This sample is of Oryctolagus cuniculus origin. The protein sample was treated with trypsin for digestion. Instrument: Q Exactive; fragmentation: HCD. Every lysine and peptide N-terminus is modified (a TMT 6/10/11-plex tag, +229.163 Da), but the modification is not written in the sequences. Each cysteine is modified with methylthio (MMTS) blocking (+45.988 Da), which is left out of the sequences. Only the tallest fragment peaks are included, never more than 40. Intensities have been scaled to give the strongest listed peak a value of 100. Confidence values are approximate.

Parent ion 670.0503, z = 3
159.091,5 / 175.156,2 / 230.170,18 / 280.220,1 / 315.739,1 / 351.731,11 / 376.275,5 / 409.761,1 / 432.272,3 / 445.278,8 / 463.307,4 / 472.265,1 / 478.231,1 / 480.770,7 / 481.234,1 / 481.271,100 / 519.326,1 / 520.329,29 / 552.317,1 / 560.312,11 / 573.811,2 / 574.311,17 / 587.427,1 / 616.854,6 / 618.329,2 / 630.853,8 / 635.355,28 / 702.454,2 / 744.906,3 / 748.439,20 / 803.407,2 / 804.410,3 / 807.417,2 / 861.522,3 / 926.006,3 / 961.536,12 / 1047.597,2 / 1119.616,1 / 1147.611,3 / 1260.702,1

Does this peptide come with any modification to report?
Reportable modification: yes; deamidation on N9.

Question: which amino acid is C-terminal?
Lysine, K.

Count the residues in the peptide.
Number of residues: 12.

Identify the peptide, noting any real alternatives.
KDGSDWILN(deam)GSK
Chance of being right: 99%

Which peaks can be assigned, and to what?
159.091: W immonium | 230.170: tag ion | 351.731: b2(2+) | 376.275: y1 | 463.307: y2 | 472.265: b5-H2O(2+) | 481.271: b5(2+) | 520.329: y3 | 574.311: b6(2+) | 587.427: b1 | 618.329: y4-NH3 | 630.853: b7(2+) | 635.355: y4 | 702.454: b2 | 744.906: b9(2+) | 748.439: y5 | 861.522: y6 | 961.536: b5 | 1047.597: y7 | 1119.616: a6 | 1147.611: b6 | 1260.702: b7

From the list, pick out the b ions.
b1, b2, b5, b6, b7 and b9.

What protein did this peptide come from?
KAT8 regulatory NSL complex subunit 1 like (KANSL1L, G1SRD2), residues 190 to 201.